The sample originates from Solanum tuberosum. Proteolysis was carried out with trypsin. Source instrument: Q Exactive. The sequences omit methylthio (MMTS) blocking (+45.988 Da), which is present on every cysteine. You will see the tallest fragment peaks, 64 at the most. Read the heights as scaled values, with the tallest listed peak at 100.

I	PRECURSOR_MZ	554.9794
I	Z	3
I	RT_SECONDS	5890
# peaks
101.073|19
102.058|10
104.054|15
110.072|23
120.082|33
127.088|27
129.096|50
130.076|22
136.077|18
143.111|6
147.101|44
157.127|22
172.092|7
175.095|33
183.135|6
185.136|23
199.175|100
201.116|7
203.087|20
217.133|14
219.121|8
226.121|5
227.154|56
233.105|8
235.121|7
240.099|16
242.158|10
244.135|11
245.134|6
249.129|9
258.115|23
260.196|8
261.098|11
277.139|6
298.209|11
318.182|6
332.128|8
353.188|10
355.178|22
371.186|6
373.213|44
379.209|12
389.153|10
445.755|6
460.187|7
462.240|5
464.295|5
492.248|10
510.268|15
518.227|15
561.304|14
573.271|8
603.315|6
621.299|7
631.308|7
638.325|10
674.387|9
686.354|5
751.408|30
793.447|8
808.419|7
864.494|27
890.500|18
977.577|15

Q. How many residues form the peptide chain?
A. It has 14 residues.

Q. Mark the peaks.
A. {"104.054": "imm M", "110.072": "imm H", "298.209": "b3", "332.128": "internal-AME", "379.209": "internal-LQH", "460.187": "internal-AMEQ", "510.268": "y4", "621.299": "y5-NH3", "638.325": "y5", "686.354": "b6", "751.408": "y6", "864.494": "y7", "977.577": "y8"}

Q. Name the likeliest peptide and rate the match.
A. LLAMEQLLLQHPEK, 99%

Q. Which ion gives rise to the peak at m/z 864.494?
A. The signal at m/z 864.494 corresponds to y7, namely the last 7 residues (LLQHPEK), charge 1+.

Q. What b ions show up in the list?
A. b3 and b6.